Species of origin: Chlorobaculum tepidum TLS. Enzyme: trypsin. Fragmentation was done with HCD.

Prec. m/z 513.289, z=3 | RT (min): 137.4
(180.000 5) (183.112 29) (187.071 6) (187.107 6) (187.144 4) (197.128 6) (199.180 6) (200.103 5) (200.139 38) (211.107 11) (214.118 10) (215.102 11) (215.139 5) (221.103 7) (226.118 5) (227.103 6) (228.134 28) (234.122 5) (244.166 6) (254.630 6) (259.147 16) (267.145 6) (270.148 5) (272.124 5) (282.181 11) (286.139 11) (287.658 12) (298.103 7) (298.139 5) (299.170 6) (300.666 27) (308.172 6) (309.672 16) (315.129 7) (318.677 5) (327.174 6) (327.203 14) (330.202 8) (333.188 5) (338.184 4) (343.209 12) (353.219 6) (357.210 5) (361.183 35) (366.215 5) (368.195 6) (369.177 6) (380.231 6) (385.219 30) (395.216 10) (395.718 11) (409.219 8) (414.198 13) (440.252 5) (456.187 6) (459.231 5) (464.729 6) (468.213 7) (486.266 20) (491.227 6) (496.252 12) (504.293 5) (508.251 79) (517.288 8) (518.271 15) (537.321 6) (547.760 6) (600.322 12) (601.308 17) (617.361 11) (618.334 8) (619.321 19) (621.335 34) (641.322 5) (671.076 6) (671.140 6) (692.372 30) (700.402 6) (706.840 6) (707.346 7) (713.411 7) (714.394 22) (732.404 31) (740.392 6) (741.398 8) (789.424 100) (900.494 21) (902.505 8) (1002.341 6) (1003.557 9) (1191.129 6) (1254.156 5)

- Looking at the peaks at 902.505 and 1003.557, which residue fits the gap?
  Gap 101.052: threonine (T), residue mass 101.048.

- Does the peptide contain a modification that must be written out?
  No, nothing to report.

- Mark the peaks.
    187.071 internal-GE
  187.144 internal-TL-CO
  197.128 internal-TL-H2O
  200.139 a2
  211.107 b2-NH3
  215.139 internal-TL
  228.134 b2
  254.630 y4^2
  259.147 b5-H2O^2
  267.145 b3-H2O
  282.181 internal-LPA
  308.172 internal-GIH
  309.672 b6-H2O^2
  318.677 b6^2
  361.183 y3
  366.215 b7-H2O^2
  380.231 b4-H2O
  395.216 y7^2
  409.219 internal-GIHT
  491.227 y4-NH3
  508.251 y4
  517.288 b5-H2O
  518.271 b5-NH3
  618.334 b6-H2O
  619.321 b6-NH3
  621.335 y5
  692.372 y6
  732.404 b7-NH3
  789.424 y7
  900.494 b9-NH3
  902.505 y8
  1003.557 y9

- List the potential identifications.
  {"QVGIHTLPAIFGER": "99%"}

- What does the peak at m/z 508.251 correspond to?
  The annotation at m/z 508.251 is y4, which stands for the last 4 residues (FGER), charge 1+.

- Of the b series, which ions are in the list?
  b2 and b6.

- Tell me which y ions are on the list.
  y3, y4, y5, y6, y7, y8 and y9.